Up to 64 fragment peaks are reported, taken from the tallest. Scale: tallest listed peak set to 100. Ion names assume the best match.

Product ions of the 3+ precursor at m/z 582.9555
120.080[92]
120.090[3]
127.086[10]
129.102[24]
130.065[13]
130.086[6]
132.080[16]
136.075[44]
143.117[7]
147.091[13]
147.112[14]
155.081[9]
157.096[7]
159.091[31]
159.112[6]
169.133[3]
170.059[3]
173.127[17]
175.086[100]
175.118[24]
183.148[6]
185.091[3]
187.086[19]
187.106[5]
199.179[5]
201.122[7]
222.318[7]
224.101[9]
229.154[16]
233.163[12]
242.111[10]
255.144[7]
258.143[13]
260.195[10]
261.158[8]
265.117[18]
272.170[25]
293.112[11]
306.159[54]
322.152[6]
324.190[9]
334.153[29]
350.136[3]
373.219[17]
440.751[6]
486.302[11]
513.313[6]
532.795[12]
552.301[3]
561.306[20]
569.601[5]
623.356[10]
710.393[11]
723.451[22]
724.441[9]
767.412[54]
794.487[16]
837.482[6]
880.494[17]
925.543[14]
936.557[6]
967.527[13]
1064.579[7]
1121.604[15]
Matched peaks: 175.12 -> y(1), 272.17 -> y(2), 373.22 -> y(3), 486.30 -> y(4), 623.36 -> y(5), 710.39 -> y(6), 767.41 -> y(7), 880.49 -> y(8), 440.75 -> y(8)++, 967.53 -> y(9), 1064.58 -> y(10), 532.80 -> y(10)++, 1121.60 -> y(11), 561.31 -> y(11)++, 334.15 -> b(2), 255.14 -> y(2)-NH3, 552.30 -> y(11)-H2O++, 306.16 -> a(2), 127.09 -> internal GP-CO, 155.08 -> internal GP, 157.10 -> internal PS-CO, 173.13 -> internal SL-CO, 185.09 -> internal PS, 201.12 -> internal SL, 224.10 -> internal GPS-H2O, 242.11 -> internal GPS, 258.14 -> internal SLG, 265.12 -> internal YE-CO, 293.11 -> internal YE, 350.14 -> internal YEG, 120.08 -> imm(F), 136.08 -> imm(Y), 159.09 -> imm(W)
Matches:
1) FWYEGPSLGSHLTPR [0.99]
Modifications: none
Error: -4.5 ppm
Matched intensity: 61%
Bond coverage: 12 of 14
Protein match: Putative ribosome-binding factor A, mitochondrial (Rbfa, Q6P3B9)
Location: 58-72
Residues the ladder does not order: F1-W2, Y3-E4

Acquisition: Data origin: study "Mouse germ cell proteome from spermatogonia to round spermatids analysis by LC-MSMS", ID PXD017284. The sample comes from Mus musculus. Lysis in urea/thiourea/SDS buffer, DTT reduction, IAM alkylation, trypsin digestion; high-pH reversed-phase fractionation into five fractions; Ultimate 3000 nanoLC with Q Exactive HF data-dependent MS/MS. Experimental condition: material: male germ cells; fraction: fraction 5. Proteolytic enzyme: trypsin. These are HCD spectra acquired on Q Exactive HF.